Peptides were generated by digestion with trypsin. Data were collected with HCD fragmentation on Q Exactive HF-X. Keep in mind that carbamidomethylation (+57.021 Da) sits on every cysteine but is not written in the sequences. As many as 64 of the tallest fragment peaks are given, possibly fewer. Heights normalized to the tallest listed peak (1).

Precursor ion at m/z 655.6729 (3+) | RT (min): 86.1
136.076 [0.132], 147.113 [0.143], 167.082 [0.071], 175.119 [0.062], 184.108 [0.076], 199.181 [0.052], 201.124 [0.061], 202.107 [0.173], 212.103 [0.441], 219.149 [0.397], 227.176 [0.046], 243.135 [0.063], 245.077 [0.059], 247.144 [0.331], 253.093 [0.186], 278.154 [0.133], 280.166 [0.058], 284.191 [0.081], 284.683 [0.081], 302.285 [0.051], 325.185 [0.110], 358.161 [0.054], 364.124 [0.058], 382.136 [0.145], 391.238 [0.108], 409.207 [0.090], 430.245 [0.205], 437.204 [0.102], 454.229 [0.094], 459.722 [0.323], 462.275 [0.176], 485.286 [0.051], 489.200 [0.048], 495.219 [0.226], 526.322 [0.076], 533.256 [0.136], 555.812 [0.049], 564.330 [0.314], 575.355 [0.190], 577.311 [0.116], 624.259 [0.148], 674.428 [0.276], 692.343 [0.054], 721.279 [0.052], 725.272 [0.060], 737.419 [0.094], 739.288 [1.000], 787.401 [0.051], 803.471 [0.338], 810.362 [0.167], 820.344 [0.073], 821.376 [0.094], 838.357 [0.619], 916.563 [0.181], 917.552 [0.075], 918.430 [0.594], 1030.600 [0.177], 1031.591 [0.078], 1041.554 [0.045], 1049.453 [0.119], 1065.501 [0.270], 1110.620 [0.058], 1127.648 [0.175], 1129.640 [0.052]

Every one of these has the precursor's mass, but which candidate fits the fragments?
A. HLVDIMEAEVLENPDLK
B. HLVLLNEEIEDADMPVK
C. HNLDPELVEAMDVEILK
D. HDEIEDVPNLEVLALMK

Best fit: D
Matches (b and y ions) = 1 for A, 1 for B, 1 for C and 18 for D.

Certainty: firm
Annotation:
| m/z | ion |
|---|---|
| 147.113 | y(1) |
| 184.108 | int(PN-CO) |
| 212.103 | int(PN) |
| 243.135 | int(EI) |
| 245.077 | int(DE) |
| 253.093 | b(2) |
| 278.154 | y(2) |
| 325.185 | int(PNL) |
| 358.161 | int(DEI) |
| 364.124 | b(3)-H2O |
| 382.136 | b(3) |
| 391.238 | y(3) |
| 454.229 | int(PNLE) |
| 462.275 | y(4) |
| 495.219 | b(4) |
| 555.812 | y(10)-NH3^2+ |
| 564.330 | y(10)^2+ |
| 575.355 | y(5) |
| 624.259 | b(5) |
| 674.428 | y(6) |
| 721.279 | b(6)-H2O |
| 739.288 | b(6) |
| 803.471 | y(7) |
| 810.362 | a(7) |
| 820.344 | b(7)-H2O |
| 838.357 | b(7) |
| 916.563 | y(8) |
| 1030.600 | y(9) |
| 1049.453 | b(9) |
| 1110.620 | y(10)-NH3 |
| 1127.648 | y(10) |